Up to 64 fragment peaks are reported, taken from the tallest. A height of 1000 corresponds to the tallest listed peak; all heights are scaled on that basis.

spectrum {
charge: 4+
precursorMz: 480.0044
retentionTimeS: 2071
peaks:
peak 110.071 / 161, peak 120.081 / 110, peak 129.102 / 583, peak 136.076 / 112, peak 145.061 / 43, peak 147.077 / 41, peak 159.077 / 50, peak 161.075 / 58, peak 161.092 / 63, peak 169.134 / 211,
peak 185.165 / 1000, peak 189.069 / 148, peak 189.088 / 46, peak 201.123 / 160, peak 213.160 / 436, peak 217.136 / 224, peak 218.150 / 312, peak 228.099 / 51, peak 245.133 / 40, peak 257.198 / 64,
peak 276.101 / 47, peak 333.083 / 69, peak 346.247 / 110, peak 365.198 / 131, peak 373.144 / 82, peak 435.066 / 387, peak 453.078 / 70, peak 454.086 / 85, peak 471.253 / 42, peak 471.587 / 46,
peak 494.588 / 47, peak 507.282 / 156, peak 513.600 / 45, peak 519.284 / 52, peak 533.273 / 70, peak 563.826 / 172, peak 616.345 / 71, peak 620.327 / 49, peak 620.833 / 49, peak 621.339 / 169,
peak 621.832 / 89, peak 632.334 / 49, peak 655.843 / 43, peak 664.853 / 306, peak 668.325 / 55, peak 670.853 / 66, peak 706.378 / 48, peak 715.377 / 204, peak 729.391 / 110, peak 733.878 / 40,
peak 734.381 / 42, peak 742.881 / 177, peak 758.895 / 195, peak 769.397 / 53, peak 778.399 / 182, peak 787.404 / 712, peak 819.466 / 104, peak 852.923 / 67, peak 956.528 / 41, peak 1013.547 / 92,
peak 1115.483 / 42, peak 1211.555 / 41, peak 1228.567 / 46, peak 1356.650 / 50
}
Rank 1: VLMGSTSDLGHCEKIKKA - near certain, 99%
PTMs: none
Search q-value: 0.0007
Source protein: Bifunctional phosphoribosylaminoimidazole carboxylase/phosphoribosylaminoimidazole succinocarboxamide synthetase (PAICS, P22234)
Observed mass: 1915.988 Da
Annotated peaks: a2+ = 185.165, y15++ = 787.404, b2+ = 213.160, y2+ = 218.150, y12++ = 664.853, internal LM-CO = 217.136, y13++ = 715.377, y14++ = 758.895, y15-H2O++ = 778.399, y10++ = 563.826, y11++ = 621.339, Imm-H = 110.071, y2-NH3+ = 201.123, y9++ = 507.282, internal MG = 189.069, y3+ = 346.247, y7+ = 819.466, y9+ = 1013.547, y16++ = 852.923, internal KK = 257.198, internal ST-CO = 161.092, internal MG-CO = 161.075, y13-H2O++ = 706.378, internal MGS = 276.101, internal ST = 189.088, y12-H2O++ = 655.843, internal GS = 145.061, y8+ = 956.528, internal LM = 245.133

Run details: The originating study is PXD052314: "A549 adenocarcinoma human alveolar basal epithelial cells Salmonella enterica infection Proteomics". The study's record names Escherichia coli and Homo sapiens. The study asks whether proteasome-derived peptides act as antimicrobial defense peptides and how proteasome composition changes during bacterial infection. A549 lung epithelial cells were infected with Salmonella enterica for 1 or 4 hours in triplicate and analysed by whole-cell shotgun proteomics, peptidomics of proteasome-derived peptides (MAPP) and proteasome pull-down proteomics. Recorded for this sample: strain: A549; material: cells. Digestion enzyme: none used. Spectra were acquired by HCD fragmentation; the instrument was Orbitrap Exploris 480.